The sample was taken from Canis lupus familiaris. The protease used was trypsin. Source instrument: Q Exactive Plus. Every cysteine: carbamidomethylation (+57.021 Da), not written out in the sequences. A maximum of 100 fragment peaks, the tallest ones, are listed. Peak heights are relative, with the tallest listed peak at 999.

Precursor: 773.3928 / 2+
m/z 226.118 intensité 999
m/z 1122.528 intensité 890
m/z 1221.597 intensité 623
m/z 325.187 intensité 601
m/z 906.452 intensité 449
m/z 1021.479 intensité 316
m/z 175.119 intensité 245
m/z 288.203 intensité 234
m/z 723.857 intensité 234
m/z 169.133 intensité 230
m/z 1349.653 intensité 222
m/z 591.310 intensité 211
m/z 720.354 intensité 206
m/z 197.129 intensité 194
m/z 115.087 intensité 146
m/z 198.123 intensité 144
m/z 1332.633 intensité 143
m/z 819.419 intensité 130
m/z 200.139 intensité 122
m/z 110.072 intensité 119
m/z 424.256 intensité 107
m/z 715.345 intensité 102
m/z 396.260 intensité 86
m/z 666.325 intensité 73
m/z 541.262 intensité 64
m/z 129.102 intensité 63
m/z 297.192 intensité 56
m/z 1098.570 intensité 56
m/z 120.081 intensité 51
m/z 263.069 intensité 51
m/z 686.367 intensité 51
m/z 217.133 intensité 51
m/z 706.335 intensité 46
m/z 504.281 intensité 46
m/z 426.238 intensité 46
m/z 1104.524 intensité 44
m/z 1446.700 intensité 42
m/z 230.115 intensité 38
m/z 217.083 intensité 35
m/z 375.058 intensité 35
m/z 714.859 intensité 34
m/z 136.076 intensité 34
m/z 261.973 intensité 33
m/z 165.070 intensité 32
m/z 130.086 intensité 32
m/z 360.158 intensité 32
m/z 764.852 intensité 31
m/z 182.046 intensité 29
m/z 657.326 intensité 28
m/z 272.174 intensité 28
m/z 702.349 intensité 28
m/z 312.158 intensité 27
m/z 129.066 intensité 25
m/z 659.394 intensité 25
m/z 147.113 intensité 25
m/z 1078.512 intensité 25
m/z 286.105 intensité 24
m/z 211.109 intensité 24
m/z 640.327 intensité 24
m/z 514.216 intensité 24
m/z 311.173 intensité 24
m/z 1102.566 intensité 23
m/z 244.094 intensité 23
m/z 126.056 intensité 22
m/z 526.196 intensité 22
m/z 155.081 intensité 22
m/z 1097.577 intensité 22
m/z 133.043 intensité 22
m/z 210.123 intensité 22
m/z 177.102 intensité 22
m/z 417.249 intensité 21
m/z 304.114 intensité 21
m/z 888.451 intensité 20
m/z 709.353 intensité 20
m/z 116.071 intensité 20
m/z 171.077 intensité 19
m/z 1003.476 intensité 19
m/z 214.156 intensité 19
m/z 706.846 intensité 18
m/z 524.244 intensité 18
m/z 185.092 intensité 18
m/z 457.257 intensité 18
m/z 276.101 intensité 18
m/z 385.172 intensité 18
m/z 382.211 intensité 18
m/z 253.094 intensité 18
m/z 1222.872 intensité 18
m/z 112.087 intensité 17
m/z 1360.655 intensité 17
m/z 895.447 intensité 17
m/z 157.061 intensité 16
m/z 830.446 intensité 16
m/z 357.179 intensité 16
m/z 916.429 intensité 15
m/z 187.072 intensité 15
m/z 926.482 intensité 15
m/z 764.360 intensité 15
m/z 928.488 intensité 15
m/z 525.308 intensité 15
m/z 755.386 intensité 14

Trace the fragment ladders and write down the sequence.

The precursor's neutral mass is 1544.771 Da, given m/z 773.3928 and charge 2+.

y fragments, read from the C-terminus, starting with one water and one proton (19.018):
y1 175.119: +156.101 = R
y2 288.203: +113.084 = L/I
y3 417.249: +129.046 = E
y4 504.281: +87.032 = S
y5 591.310: +87.029 = S
y6 720.354: +129.044 = E
y7 819.419: +99.065 = V
y8 906.452: +87.033 = S
y9 1021.479: +115.027 = D
y10 1122.528: +101.049 = T
y11 1221.597: +99.069 = V
y12 1349.653: +128.056 = Q
y13 1446.700: +97.047 = P
Between the last y ion and the whole peptide (MH+): 99.08 = V

b series read N-terminus first; origin at a proton (1.007):
b2 197.129: +196.122 = maybe P + V; order not shown
b3 325.187: +128.058 = Q
b4 424.256: +99.069 = V
b5 525.308: +101.052 = T
b6 640.327: +115.019 = D

VPQVTDSVESSELR is the matched peptide, and its calculated mass is 1544.768 Da. Caveat: nothing in these steps tells L from I.

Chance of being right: 99%
Peak identities:
112.087 immonium R-NH3
169.133 a2
175.119 y1
197.129 b2
198.123 int(PQ-CO)
217.083 int(TD)
226.118 int(PQ)
286.105 int(TDS-H2O)
288.203 y2
297.192 a3
304.114 int(TDS)
325.187 b3
396.260 a4
417.249 y3
424.256 b4
504.281 y4
525.308 b5
541.262 int(PQVTD)
591.310 y5
640.327 b6
666.325 y12-H2O^2
702.349 y6-H2O
709.353 b7-H2O
715.345 y13-NH3^2
720.354 y6
723.857 y13^2
819.419 y7
906.452 y8
1003.476 y9-H2O
1021.479 y9
1104.524 y10-H2O
1122.528 y10
1221.597 y11
1332.633 y12-NH3
1349.653 y12
1446.700 y13